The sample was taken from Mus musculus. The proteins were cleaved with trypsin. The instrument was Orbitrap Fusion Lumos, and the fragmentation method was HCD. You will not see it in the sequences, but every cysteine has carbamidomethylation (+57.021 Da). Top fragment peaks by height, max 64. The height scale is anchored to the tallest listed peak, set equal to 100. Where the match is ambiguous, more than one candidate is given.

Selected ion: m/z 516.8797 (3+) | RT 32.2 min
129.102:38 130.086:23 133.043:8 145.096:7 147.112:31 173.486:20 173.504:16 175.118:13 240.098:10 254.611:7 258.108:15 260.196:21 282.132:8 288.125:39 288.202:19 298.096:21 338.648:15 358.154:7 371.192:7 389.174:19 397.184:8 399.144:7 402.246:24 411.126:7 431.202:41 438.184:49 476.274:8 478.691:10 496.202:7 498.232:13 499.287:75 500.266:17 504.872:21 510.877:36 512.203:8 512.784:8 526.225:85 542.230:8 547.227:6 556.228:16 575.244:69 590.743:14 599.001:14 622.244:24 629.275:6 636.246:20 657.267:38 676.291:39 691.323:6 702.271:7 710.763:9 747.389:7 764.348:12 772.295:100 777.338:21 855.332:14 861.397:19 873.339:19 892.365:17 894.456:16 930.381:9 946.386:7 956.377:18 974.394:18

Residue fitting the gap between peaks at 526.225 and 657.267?
Between the peaks lies a gap of 131.042, matching methionine (M), for which the residue mass is 131.040.

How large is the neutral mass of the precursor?
M = (m/z − 1.00728) × 3 = 1547.617 Da.

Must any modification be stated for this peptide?
The answer is yes: cyclisation to pyroglutamate on the N-terminus.

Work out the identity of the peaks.
y(1) at 147.11; y(3) at 438.18; y(4) at 575.24; y(4)²⁺ at 288.13; y(5) at 676.29; y(5)²⁺ at 338.65; y(6) at 777.34; y(6)²⁺ at 389.17; y(7) at 892.37; y(8)²⁺ at 512.20; b(3) at 397.18; b(4) at 526.23; b(5) at 657.27; b(6) at 772.30; b(7) at 873.34; b(8) at 974.39; b(9)²⁺ at 556.23; b(10)²⁺ at 636.25; y(1)-H2O at 129.10; y(1)-NH3 at 130.09; b(4)-H2O²⁺ at 254.61; b(7)-H2O at 855.33; b(8)-H2O at 956.38; b(8)-H2O²⁺ at 478.69; b(9)-H2O²⁺ at 547.23; a(4) at 498.23; a(5) at 629.28; precursor-H2O³⁺ at 510.88; internal-HC at 298.10; internal-THC at 399.14; immonium C(cam) at 133.04

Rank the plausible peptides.
(-17.03)-QREEMDTTHCMK, 99%